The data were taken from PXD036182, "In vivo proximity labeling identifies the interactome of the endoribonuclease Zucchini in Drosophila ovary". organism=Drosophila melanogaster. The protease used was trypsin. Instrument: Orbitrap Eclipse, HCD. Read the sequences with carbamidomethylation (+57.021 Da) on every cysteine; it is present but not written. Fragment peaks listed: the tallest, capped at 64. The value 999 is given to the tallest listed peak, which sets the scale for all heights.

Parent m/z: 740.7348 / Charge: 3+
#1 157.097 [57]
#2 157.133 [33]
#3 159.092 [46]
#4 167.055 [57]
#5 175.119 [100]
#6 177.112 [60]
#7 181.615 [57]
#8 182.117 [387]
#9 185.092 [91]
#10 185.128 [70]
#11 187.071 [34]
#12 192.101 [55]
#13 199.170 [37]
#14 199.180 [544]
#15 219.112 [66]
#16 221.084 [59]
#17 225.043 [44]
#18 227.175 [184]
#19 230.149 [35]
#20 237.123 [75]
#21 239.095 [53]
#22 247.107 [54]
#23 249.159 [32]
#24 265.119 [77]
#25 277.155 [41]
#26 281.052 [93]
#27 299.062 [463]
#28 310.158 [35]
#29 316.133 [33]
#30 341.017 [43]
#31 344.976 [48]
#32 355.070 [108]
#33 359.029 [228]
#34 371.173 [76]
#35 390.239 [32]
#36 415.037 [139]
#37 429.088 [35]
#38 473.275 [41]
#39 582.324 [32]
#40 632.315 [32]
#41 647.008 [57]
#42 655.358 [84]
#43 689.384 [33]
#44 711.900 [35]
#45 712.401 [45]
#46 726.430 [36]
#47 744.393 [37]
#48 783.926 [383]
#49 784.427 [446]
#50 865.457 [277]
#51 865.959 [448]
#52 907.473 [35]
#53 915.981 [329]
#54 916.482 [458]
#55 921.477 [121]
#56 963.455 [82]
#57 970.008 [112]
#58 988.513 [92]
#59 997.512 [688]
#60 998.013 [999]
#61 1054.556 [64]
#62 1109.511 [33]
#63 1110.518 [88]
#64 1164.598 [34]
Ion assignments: 175.119 -> y1 | 199.180 -> a2 | 227.175 -> b2 | 390.239 -> b3 | 473.275 -> b4-H2O | 655.358 -> y10++ | 711.900 -> y11++ | 712.401 -> y11++ M+1 | 783.926 -> y13++ | 784.427 -> y13++ M+1 | 865.457 -> y14++ | 865.959 -> y14++ M+1 | 907.473 -> y15-NH3++ | 915.981 -> y15++ | 916.482 -> y15++ M+1 | 988.513 -> y16-H2O++ | 997.512 -> y16++ | 998.013 -> y16++ M+1
Best hit: LIYTYSGLFCVAINPYK[Trimethyl]R [35%]; else another sequence or form [65%]
Precursor neutral mass: 2219.183 Da